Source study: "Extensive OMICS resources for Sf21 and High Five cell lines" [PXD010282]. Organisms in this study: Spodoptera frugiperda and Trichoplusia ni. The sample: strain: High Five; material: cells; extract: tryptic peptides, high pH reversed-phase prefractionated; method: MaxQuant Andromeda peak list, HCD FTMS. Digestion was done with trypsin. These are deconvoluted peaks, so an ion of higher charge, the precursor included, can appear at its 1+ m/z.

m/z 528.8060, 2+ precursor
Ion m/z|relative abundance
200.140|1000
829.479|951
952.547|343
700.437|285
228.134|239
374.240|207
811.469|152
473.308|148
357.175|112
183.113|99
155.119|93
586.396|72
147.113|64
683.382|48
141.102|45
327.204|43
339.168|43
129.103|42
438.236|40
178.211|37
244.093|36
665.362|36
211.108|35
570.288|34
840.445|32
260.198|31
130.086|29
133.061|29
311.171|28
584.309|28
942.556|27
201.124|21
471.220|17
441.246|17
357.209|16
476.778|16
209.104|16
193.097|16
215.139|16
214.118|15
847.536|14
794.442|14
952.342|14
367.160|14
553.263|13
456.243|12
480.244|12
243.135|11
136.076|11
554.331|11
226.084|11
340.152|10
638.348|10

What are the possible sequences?
NIENLVNIK
P(correct): 99%

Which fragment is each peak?
mz,ion
200.140,a2
829.479,y7
700.437,y6
228.134,b2
374.240,y3
811.469,y7-H2O
473.308,y4
357.175,b3
586.396,y5
147.113,y1
683.382,b6
327.204,NLV internal
339.168,b3-H2O
129.103,y1-H2O
244.093,EN internal
665.362,b6-H2O
211.108,b2-NH3
260.198,y2
130.086,y1-NH3
584.309,b5
942.556,y8
471.220,b4
441.246,NLVN internal
357.209,y3-NH3
215.139,IE-CO internal
214.118,VN internal
456.243,ENLV internal
243.135,IE internal
226.084,EN-H2O internal
340.152,b3-NH3

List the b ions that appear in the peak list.
b2, b3, b4, b5 and b6.

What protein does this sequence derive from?
WD repeat-containing protein 74-like (LOC113507915, A0A7E5X0H2, Trichoplusia ni), residues 36 to 44.